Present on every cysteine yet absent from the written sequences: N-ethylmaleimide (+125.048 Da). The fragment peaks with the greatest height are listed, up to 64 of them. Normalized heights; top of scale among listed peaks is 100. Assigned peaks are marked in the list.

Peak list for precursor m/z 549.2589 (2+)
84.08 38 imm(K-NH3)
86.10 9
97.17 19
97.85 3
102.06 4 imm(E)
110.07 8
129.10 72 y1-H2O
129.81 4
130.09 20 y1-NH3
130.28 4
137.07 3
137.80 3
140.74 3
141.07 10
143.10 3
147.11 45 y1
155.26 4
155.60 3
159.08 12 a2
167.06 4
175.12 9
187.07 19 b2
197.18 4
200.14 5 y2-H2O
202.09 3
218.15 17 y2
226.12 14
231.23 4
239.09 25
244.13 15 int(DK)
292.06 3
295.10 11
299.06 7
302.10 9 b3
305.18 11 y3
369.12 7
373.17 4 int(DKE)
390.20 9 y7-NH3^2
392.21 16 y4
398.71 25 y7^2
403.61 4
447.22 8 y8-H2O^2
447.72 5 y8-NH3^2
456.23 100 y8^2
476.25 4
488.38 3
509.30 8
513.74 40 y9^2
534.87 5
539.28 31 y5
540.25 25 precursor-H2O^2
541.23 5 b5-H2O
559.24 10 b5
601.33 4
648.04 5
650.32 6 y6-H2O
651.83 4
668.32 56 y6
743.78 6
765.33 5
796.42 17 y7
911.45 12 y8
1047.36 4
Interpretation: ADDKEFSSAK
How sure: near certain, 99%
Could also be: none found
Mods: none
Chemical formula: C46H72N12O19
Theoretical neutral mass: 1096.5037 Da
Cleavages seen: 9 of 9
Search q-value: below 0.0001
Protein's organism: Drosophila melanogaster
Residues whose order the peaks leave open: none

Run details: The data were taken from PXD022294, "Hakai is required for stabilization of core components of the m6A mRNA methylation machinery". Source organism: Drosophila melanogaster. Conditions of this sample: strain: S2R+; material: cells; genotype: control knockdown (lacZ dsRNA). Digest: trypsin. Acquired on Q Exactive Plus with HCD.